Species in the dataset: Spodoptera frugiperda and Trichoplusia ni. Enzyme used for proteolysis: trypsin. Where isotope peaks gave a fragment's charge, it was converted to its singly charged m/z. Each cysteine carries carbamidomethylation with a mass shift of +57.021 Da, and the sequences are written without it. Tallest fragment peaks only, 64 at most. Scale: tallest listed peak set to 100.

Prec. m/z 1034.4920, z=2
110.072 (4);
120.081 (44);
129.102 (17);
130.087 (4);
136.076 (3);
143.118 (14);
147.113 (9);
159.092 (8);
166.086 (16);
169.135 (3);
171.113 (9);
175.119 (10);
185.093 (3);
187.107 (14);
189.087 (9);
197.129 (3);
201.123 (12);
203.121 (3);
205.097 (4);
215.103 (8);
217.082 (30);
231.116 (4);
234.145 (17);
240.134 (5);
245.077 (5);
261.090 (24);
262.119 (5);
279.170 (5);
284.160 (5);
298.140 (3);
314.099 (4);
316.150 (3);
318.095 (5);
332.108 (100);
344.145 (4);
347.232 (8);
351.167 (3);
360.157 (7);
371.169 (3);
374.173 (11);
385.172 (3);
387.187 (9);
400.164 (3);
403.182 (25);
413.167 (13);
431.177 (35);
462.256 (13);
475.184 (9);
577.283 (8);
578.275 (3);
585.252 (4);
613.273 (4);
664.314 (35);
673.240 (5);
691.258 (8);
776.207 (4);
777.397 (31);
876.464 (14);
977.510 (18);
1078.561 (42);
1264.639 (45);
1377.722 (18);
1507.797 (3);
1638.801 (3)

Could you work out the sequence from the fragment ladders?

The 2+ precursor ion, m/z 1034.4920, has neutral mass 2066.969 Da.

From the C-terminus, the y series, with water plus one proton (19.018) as its origin:
y1 147.113: +128.095 = K
y2 234.145: +87.032 = S
y3 347.232: +113.087 = L/I
y4 462.256: +115.024 = D
y5 577.283: +115.027 = D
y6 664.314: +87.031 = S
y7 777.397: +113.083 = L/I
y8 876.464: +99.067 = V
y9 977.510: +101.046 = T
y10 1078.561: +101.051 = T
y11 1264.639: +186.078 = W
y12 1377.722: +113.083 = L/I
Step from the last y ion to MH+: 690.25 = a stretch that the mass alone does not identify

b series, N-terminal residue first, counted from a proton (1.007):
b2 217.082: +216.075 = possibly D + T, or E + S
b3 332.108: +115.026 = D
b4 431.177: +99.069 = V
b6 691.258: +260.081 = possibly E + M

From these steps alone: [216.075 Da]DV[260.081 Da]LWTTVLSDDLSK. Each L may be isoleucine.

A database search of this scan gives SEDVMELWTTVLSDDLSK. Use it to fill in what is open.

SE accounts for the 216.075 gap (calc. 216.075).
ME accounts for the 260.081 gap (calc. 260.083).
Calculated mass 2066.972 Da; observed 2066.969 Da.

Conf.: high, 99%
Explained peaks: y1-H2O at 129.102, y1-NH3 at 130.087, y1 at 147.113, W immonium at 159.092, int. DV-CO at 187.107, a2 at 189.087, int. TV at 201.123, int. VM-CO at 203.121, int. DV at 215.103, b2 at 217.082, int. VM at 231.116, y2 at 234.145, int. ED at 245.077, int. ME at 261.090, int. LSD-H2O at 298.140, b3-H2O at 314.099, int. LSD at 316.150, int. SDD at 318.095, b3 at 332.108, int. EDV at 344.145, y3 at 347.232, int. VME at 360.157, int. MEL at 374.173, a4 at 403.182, b4-H2O at 413.167, b4 at 431.177, y4 at 462.256, int. EDVM at 475.184, y5 at 577.283, y6 at 664.314, b6 at 691.258, y7 at 777.397, y8 at 876.464, y9 at 977.510, y10 at 1078.561, y11 at 1264.639, y12 at 1377.722